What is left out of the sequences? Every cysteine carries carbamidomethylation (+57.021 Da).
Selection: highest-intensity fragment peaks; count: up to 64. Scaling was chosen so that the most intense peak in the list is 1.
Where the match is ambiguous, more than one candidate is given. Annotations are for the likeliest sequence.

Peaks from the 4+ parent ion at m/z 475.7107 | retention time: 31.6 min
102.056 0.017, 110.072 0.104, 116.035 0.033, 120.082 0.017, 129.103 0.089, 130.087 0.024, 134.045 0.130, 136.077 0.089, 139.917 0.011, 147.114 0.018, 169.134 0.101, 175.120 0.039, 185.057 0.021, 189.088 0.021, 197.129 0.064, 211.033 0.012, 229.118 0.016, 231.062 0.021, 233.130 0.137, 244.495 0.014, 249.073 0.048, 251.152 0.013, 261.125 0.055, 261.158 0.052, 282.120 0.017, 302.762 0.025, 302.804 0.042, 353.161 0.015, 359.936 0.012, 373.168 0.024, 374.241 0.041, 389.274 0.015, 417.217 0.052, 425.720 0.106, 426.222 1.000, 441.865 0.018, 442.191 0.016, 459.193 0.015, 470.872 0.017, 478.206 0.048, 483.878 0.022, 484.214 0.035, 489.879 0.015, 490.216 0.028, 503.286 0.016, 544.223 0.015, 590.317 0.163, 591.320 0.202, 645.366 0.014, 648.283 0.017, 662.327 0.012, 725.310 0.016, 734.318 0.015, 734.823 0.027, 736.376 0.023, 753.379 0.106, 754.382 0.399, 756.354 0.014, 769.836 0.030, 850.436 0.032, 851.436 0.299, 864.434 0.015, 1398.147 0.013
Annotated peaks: 134.045 [y1] | 249.073 [y2] | 490.216 [y5] | 231.062 [b2] | 544.223 [b10^2] | 441.865 [b12^3] | 470.872 [b13^3] | 734.318 [b14^2] | 489.879 [b14^3] | 769.836 [b15^2] | 116.035 [y1-H2O] | 478.206 [b4-H2O] | 725.310 [b14-H2O^2] | 102.056 [imm E] | 110.072 [imm H] | 136.077 [imm Y]
Match: DDKHGGYENAVHSGALDD, probability 0.90
Modified residues: none
Formula: C78H114N24O32
Explained intensity: 16%
Protein match: T-complex protein 1 subunit alpha (Tcp1, P28480)
Location: 539-556
Species: Rattus norvegicus
Measured neutral mass: 1898.814 Da
Probably co-isolated: VPYSELGGK (2+, m/z 475.26): 147.114 [y1] | 197.129 [b2] | 261.158 [y3] | 374.241 [y4] | 503.286 [y5] | 590.317 [y6] | 753.379 [y7] | 850.436 [y8]

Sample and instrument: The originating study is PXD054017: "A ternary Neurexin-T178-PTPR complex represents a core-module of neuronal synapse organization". Species listed for the study: Mus musculus and Rattus norvegicus. The proteins underwent trypsin digestion. Ions fragmented via HCD.